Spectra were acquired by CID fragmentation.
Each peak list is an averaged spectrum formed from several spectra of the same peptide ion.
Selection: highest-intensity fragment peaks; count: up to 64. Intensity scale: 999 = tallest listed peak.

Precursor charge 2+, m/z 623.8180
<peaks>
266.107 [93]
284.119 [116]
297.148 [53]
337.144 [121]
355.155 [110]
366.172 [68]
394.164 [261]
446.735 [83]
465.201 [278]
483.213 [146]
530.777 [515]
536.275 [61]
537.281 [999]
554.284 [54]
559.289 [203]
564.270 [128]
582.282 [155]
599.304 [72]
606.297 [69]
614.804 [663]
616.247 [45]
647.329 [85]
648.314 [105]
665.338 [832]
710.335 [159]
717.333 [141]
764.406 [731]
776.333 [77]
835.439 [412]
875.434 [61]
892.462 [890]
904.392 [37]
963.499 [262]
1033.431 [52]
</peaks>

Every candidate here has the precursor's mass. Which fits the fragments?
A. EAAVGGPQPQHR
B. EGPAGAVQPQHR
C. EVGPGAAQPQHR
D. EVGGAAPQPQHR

EGPAGAVQPQHR, choice B.

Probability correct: 0.99
Fragment assignments: [(537.281, "y4"), (892.462, "y8"), (665.338, "y5"), (764.406, "y6"), (614.804, "p-H2O++"), (530.777, "y10++"), (835.439, "y7"), (465.201, "b6-H2O"), (963.499, "y9"), (394.164, "b5-H2O"), (559.289, "y11++"), (710.335, "b8"), (582.282, "b7"), (483.213, "b6"), (564.270, "b7-H2O"), (337.144, "b4-H2O"), (284.119, "b3"), (355.155, "b4"), (648.314, "y5-NH3"), (266.107, "b3-H2O"), (446.735, "y8++"), (875.434, "y8-NH3"), (554.284, "a7"), (297.148, "int. PAGA")]